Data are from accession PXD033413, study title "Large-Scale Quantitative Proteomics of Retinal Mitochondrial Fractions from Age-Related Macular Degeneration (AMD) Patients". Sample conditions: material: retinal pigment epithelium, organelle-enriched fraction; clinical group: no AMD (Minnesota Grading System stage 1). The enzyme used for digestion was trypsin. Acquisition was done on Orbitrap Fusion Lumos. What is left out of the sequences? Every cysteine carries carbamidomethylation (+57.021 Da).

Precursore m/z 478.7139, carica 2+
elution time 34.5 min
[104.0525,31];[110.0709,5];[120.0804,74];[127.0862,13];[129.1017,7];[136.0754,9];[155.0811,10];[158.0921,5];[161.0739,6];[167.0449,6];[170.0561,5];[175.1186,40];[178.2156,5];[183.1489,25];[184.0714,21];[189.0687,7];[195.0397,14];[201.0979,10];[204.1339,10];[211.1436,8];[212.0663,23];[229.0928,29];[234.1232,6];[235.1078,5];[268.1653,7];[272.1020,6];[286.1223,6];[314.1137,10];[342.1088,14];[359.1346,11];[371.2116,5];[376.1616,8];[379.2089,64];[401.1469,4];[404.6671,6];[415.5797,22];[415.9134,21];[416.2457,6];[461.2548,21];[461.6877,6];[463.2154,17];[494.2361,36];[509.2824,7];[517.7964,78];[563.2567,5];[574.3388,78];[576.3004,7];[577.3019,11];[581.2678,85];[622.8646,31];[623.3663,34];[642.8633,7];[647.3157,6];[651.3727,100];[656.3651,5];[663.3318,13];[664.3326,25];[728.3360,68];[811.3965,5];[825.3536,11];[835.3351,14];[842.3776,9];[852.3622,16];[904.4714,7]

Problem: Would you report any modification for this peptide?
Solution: The answer is no.

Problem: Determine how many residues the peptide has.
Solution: Residues: 8.

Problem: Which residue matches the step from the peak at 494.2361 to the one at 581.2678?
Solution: Between the peaks lies a gap of 87.0317, matching serine (S), for which the residue mass is 87.0320.

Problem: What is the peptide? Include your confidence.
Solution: NNFSDGFR
Chance of being right: 0.99

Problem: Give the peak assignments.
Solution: 120.0804 immonium F; 158.0921 y1-17; 175.1186 y1; 201.0979 a2; 212.0663 b2-17; 229.0928 b2; 359.1346 b3-17; 376.1616 b3; 379.2089 y3; 494.2361 y4; 563.2567 y5-18; 581.2678 y5; 728.3360 y6; 825.3536 y7-17; 842.3776 y7

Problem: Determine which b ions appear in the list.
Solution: b2 and b3.